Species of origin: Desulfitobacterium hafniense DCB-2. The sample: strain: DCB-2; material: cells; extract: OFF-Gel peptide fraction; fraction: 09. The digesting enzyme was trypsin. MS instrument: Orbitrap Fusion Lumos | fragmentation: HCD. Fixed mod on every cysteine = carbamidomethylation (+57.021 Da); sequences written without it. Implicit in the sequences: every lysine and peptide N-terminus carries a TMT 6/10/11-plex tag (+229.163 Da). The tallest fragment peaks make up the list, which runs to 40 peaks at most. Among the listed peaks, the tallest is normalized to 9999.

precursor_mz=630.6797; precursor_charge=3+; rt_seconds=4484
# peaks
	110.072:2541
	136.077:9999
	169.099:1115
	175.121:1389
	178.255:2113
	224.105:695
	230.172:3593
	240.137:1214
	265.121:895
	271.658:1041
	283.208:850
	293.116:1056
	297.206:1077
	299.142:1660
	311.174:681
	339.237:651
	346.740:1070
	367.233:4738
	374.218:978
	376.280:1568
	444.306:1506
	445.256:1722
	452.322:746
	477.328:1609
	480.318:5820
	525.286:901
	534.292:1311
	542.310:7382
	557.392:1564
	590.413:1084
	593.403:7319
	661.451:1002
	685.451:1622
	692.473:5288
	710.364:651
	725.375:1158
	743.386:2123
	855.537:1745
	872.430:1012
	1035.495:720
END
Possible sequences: no peptide assigned